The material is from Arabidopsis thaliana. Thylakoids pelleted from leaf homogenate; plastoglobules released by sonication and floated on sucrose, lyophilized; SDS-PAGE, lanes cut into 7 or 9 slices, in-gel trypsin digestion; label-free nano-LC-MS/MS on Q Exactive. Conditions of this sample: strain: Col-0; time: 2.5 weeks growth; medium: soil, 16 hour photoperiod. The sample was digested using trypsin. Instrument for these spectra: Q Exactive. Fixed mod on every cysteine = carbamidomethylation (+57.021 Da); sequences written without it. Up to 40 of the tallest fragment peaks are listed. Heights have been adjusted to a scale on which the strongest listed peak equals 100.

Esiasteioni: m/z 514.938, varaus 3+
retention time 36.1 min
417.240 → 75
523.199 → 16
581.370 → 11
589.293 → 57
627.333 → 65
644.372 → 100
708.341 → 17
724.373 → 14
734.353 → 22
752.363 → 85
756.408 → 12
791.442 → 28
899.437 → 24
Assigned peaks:
417.240: y3 +LER
644.372: y5 +QV
791.442: y6 +F
589.293: b5
752.363: b6 +Y
899.437: b7 +F
734.353: b6-H2O
Top candidate: KTFPDYFQVLER
P(correct): 0.90
Not ruled out: none in contention
Modified residues: none; Chemical formula: C73H107N17O20; Monoisotopic mass: 1541.7878 Da; Cleavages seen: 4 of 11; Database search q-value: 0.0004; Neutral mass: 1541.792 Da; Order taken from the database: K1-D5, Q8-V9, L10-R12